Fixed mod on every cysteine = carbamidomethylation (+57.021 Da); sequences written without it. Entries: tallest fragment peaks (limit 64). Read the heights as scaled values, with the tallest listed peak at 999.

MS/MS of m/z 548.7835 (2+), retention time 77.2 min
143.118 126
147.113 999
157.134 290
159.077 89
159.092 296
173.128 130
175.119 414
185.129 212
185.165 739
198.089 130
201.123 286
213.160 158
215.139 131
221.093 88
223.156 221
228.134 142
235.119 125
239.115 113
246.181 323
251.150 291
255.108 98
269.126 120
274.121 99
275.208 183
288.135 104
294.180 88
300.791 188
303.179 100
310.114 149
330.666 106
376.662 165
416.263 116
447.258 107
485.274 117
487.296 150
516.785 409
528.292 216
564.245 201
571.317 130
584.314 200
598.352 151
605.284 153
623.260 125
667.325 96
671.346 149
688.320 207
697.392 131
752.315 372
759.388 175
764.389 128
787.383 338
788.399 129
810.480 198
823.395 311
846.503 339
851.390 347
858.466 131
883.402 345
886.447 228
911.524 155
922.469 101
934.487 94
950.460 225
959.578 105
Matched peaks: y1 +K 147.11, y2 +V 246.18, b4 605.28, b5 +M[Oxidation] 752.32, b5++ 376.66, b6 +V 851.39, b7 +V 950.46, b2-NH3 255.11, b5-CH4SO 688.32, b6-CH4SO 787.38, a6 823.40, precursor-CH4SO++ 516.79, imm W 159.09
Candidates, best first:
#1 DRFWM[Oxidation]VVK 95%
PTMs: oxidation on M5
Molecular formula: C51H77N13O12S
Error: -1.0 ppm
Source protein: Mitochondrial amidoxime reducing component 2 (Mtarc2, O88994)
Observed mass: 1095.552 Da

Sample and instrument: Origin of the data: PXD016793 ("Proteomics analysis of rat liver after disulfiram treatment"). Origin (species): Rattus norvegicus. Experimental condition: strain: Sprague-Dawley; material: liver; treatment: disulfiram; dose: 100 mg/kg body weight; medium: standard diet; time: 12 weeks. Proteolysis was carried out with trypsin. Instrument: Q Exactive; fragmentation: HCD.